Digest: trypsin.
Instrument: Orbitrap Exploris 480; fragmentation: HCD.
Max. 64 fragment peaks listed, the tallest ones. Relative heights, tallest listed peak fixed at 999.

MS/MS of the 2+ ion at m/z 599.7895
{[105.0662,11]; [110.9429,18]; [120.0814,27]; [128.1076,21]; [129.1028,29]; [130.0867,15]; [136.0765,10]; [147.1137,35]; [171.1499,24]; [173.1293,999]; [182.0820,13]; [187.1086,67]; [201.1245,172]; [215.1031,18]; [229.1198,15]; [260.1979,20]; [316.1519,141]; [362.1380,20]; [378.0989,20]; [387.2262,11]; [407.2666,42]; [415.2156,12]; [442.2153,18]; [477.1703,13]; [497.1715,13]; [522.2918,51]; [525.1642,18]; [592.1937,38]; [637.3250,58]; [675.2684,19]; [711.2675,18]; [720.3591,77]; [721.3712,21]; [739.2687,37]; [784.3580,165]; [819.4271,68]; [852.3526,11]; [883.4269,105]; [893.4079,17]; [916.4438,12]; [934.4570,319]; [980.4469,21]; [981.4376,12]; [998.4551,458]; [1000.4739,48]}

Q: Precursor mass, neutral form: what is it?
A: 1197.564 Da. Working: subtract the proton mass 1.00728 from the m/z, then multiply by 2.

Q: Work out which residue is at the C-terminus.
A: K, that is, lysine.

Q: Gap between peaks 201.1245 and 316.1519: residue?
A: The gap comes to 115.0274. The residue that fits is aspartate (D), residue mass 115.0269.

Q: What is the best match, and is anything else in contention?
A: SIDVM[+15.9949]DDFLK, almost certain

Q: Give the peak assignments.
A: a2 173.13; y8 998.46; y8-CH4SO 934.46; b2 201.12; y6 784.36; b3 316.15; y7 883.43; y6-CH4SO 720.36; y7-CH4SO 819.43; DV-CO internal 187.11; y5 637.33; y4 522.29; y3 407.27; y1 147.11; y1-H2O 129.10; imm(F) 120.08; y8-H2O 980.45; DVM[+15.9949] internal 362.14; y2 260.20; M[+15.9949]DD internal 378.10; y7^2 442.22; DV internal 215.10; M[+15.9949]DDF internal 525.16; ID internal 229.12; y1-NH3 130.09; DVM[+15.9949]D internal 477.17

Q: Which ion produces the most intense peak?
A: The signal at m/z 173.1293 is annotated a2: the first 2 residues (SI), charge 1+, minus CO.

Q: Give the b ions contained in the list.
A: b2 and b3.

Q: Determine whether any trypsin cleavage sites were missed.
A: None.